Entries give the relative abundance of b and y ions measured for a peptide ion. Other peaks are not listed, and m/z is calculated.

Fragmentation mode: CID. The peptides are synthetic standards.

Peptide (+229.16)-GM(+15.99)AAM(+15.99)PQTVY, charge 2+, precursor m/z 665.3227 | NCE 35
• 281.150/53 = y2
• 576.301/684 = b4
• 607.309/631 = y5
• 723.337/999 = b5
• 754.344/105 = y6
• 948.448/158 = b7
• 1049.496/158 = b8

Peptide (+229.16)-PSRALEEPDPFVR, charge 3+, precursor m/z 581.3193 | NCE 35
• 442.264/60 = b6^2
• 506.785/150 = b7^2
• 518.309/699 = y4
• 555.311/40 = b8^2
• 570.356/10 = b3
• 612.825/999 = b9^2
• 661.351/10 = b10^2
• 730.388/40 = y6
• 734.885/50 = b11^2
• 784.420/50 = b12^2
• 859.431/10 = y7

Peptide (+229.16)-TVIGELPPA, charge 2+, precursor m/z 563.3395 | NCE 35
• 187.108/80 = y2
• 284.160/719 = y3
• 397.245/60 = y4
• 526.287/10 = y5
• 543.370/20 = b3
• 729.434/70 = b5
• 842.518/999 = b6
• 939.571/20 = b7

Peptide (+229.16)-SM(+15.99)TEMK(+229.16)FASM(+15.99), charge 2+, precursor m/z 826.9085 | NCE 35
• 591.817/250 = b6^2
• 665.351/500 = b7^2
• 668.811/500 = y9^2
• 700.870/999 = b8^2
• 744.386/749 = b9^2

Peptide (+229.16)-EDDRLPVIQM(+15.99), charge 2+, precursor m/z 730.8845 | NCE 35
• 359.213/143 = b1
• 429.730/71 = b5^2
• 474.240/856 = b2
• 506.264/71 = y4
• 527.790/285 = b7^2
• 584.332/500 = b8^2
• 589.267/999 = b3
• 603.317/285 = y5
• 648.361/999 = b9^2
• 716.401/428 = y6
• 745.368/143 = b4
• 858.452/285 = b5
• 872.502/428 = y7
• 955.505/71 = b6
• 987.529/571 = y8
• 1054.573/143 = b7
• 1102.556/143 = y9
• 1167.657/285 = b8

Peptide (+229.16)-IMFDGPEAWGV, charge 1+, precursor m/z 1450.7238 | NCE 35
• 474.295/60 = b2
• 621.363/70 = b3
• 736.390/999 = b4
• 793.412/110 = b5
• 890.464/20 = b6
• 1019.507/330 = b7
• 1090.544/529 = b8
• 1108.477/30 = y10
• 1276.623/629 = b9
• 1333.645/480 = b10

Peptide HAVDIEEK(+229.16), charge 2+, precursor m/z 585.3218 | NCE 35
• 209.103/453 = b2
• 308.172/196 = b3
• 376.276/309 = y1
• 423.199/278 = b4
• 431.740/41 = y5^2
• 481.274/21 = y6^2
• 505.318/371 = y2
• 516.792/82 = y7^2
• 536.283/628 = b5
• 634.361/679 = y3
• 665.325/196 = b6
• 747.445/371 = y4
• 794.368/165 = b7
• 862.472/762 = y5
• 961.540/999 = y6
• 1032.578/216 = y7

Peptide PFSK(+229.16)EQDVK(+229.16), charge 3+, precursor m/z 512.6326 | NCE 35
• 245.128/110 = b2
• 332.160/50 = b3
• 345.213/160 = b4^2
• 359.718/20 = y4^2
• 376.276/370 = y1
• 409.734/150 = b5^2
• 473.763/180 = b6^2
• 475.344/460 = y2
• 531.277/330 = b7^2
• 580.811/50 = b8^2
• 590.371/480 = y3
• 602.869/130 = y6^2
• 646.385/999 = y7^2
• 689.418/120 = b4
• 718.430/170 = y4
• 719.919/180 = y8^2
• 818.461/60 = b5
• 847.472/70 = y5

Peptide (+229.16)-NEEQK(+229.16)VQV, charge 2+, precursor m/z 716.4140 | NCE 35
• 344.213/72 = b1
• 345.213/21 = y3
• 351.739/10 = y4^2
• 473.256/165 = b2
• 480.290/10 = y6^2
• 544.311/453 = b5^2
• 544.811/134 = y7^2
• 593.845/752 = b6^2
• 602.298/216 = b3
• 657.875/999 = b7^2
• 730.357/62 = b4
• 830.530/155 = y5
• 959.572/134 = y6
• 1087.615/41 = b5
• 1088.615/93 = y7
• 1186.683/72 = b6

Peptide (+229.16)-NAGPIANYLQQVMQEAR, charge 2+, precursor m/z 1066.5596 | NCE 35
• 344.213/480 = b1
• 375.199/40 = y3
• 415.250/519 = b2
• 472.272/599 = b3
• 503.257/160 = y4
• 569.324/160 = b4
• 634.298/320 = y5
• 682.409/639 = b5
• 690.340/200 = y11^2
• 733.366/240 = y6
• 753.446/440 = b6
• 861.425/440 = y7
• 867.489/639 = b7
• 989.483/559 = y8
• 1030.552/839 = b8
• 1102.567/559 = y9
• 1143.636/599 = b9
• 1265.631/559 = y10
• 1271.695/360 = b10
• 1379.674/799 = y11
• 1399.753/360 = b11
• 1450.711/999 = y12
• 1498.822/440 = b12
• 1563.795/120 = y13
• 1629.862/80 = b13
• 1660.848/639 = y14
• 1717.869/639 = y15
• 1757.921/80 = b14
• 1788.906/400 = y16
• 1886.963/320 = b15
• 1958.000/160 = b16

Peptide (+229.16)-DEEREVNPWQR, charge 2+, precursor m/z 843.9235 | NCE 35
• 345.197/90 = b1
• 474.240/90 = b2
• 542.786/80 = y8^2
• 551.272/20 = b7^2
• 586.310/130 = y4
• 599.799/20 = b8^2
• 603.282/110 = b3
• 607.307/190 = y9^2
• 671.829/999 = y10^2
• 692.838/50 = b9^2
• 700.353/60 = y5
• 756.868/230 = b10^2
• 759.383/50 = b4
• 799.421/120 = y6
• 888.426/50 = b5
• 928.464/100 = y7
• 987.494/30 = b6
• 1084.565/90 = y8
• 1101.537/110 = b7
• 1213.607/70 = y9
• 1342.650/40 = y10
• 1384.669/20 = b9
• 1512.728/130 = b10